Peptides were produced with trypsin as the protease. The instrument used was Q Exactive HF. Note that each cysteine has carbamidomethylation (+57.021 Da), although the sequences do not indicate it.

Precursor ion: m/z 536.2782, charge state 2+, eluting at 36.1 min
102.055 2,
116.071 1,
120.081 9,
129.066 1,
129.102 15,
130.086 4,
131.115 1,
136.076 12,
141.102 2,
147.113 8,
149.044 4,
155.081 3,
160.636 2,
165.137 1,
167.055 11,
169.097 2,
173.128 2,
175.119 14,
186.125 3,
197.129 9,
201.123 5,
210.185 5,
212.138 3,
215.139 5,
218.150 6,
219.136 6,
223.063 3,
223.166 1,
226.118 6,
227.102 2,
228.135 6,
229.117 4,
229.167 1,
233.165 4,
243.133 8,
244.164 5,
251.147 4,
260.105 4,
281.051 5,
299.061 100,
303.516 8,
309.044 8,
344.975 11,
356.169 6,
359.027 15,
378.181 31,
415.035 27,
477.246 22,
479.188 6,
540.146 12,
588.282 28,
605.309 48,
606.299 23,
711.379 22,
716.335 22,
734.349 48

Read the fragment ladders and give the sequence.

The precursor has m/z 536.2782 and charge 2+, which gives a neutral mass of 1070.542 Da.

y ions, from the C-terminus, starting at water plus a proton (19.018):
y1 147.113: +128.095 = K
y2 218.150: +71.037 = A
y3 378.181: +160.031 = C(+57.02)
y4 477.246: +99.065 = V
y5 605.309: +128.063 = Q
y6 734.349: +129.040 = E
Last y ion to whole peptide (MH+): 337.20 = a stretch that the mass alone does not identify

These steps get as far as [337.20 Da]EQVCAK, leaving the gaps open.

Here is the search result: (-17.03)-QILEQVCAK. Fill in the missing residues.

(-17.03)-QIL accounts for the 337.20 gap (calc. 337.200).
Whole peptide: calculated 1070.543 Da, measured 1070.542.

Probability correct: 0.99
Fragment ions: 147.113 = y1, 218.150 = y2, 378.181 = y3, 477.246 = y4, 605.309 = y5, 734.349 = y6, 129.102 = y1-H2O, 130.086 = y1-NH3, 201.123 = y2-NH3, 588.282 = y5-NH3, 716.335 = y6-H2O, 197.129 = a2, 102.055 = E immonium